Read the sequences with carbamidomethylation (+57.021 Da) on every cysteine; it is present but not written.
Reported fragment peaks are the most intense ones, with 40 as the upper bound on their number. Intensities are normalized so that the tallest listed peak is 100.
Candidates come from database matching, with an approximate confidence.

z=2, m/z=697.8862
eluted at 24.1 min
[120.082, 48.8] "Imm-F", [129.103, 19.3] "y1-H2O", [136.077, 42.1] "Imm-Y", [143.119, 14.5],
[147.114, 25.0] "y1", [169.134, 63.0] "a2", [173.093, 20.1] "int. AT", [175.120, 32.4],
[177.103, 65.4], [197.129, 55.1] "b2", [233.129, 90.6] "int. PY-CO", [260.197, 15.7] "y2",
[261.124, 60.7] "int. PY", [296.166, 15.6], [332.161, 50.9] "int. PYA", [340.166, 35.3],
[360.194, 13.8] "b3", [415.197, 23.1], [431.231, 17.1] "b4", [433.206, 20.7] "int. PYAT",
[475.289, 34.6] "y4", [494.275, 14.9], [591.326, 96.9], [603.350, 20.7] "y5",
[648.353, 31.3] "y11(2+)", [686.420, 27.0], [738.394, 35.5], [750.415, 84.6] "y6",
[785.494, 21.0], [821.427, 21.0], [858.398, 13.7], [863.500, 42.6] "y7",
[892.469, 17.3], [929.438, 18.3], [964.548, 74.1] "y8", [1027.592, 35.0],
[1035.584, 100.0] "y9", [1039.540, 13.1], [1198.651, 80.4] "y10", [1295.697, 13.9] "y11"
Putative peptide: VPYATIFQSQLK
How sure: very high, 99%
Molecular formula: C66H103N15O18 | Calculated monoisotopic mass: 1393.7606 Da | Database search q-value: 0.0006 | Residues the ladder does not order: S9-Q10

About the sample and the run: The digest was prepared with trypsin. Fragmentation: HCD; instrument: Q Exactive HF.